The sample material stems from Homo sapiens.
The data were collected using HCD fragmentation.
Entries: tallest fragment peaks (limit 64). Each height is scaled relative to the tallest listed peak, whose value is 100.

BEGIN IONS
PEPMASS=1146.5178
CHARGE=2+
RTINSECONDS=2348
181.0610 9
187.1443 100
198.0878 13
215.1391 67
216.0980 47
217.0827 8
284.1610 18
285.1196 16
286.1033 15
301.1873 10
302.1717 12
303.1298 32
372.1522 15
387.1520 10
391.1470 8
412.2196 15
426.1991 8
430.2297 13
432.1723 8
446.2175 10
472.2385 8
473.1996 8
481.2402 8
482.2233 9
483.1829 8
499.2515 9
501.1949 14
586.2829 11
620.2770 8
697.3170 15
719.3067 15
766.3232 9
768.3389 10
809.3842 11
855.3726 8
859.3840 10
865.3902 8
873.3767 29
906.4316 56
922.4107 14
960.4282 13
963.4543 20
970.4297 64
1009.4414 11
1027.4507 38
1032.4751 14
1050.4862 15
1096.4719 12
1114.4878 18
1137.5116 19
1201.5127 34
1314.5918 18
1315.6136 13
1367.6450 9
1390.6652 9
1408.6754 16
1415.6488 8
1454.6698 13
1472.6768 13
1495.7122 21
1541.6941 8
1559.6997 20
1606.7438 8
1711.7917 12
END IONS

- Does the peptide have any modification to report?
  Yes; oxidation on M20.

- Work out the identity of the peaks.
  719.3067 y6 | 873.3767 y8 | 970.4297 y9 | 1027.4507 y10 | 1114.4878 y11 | 1201.5127 y12 | 1314.5918 y13 | 1415.6488 y14 | 1472.6768 y15 | 1559.6997 y16 | 215.1391 b2 | 302.1717 b3 | 430.2297 b4 | 906.4316 b19(2+) | 809.3842 y8-64 | 855.3726 y8-18 | 963.4543 y10-64 | 1009.4414 y10-18 | 1050.4862 y11-64 | 1096.4719 y11-18 | 1408.6754 y15-64 | 1454.6698 y15-18 | 1495.7122 y16-64 | 1541.6941 y16-18 | 284.1610 b3-18 | 412.2196 b4-18 | 499.2515 b5-18 | 586.2829 b6-18 | 859.3840 b9-18 | 960.4282 b10-18 | 187.1443 a2 | 1137.5116 prec-18(2+) | 198.0878 int(SQ-18) | 216.0980 int(SQ) | 217.0827 int(SE) | 285.1196 int(SQS-18) | 303.1298 int(SQS) | 391.1470 int(SSES) | 432.1723 int(QSSE)

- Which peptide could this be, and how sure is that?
  TLSQSSESGTLSSGPPGHTM[+15.9949]EVS
Conf.: very high

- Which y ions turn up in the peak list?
  y6, y8, y9, y10, y11, y12, y13, y14, y15 and y16.

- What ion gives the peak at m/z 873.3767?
  It is y8 at m/z 873.3767: the last 8 residues (PGHTMEVS), charge 1+.

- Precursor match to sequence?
  Calculation gives m/z 1146.5184, hence an error of -0.6 ppm.

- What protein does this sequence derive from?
  Protein NDRG2 (NDRG2, Q9UN36), residues 348 to 370.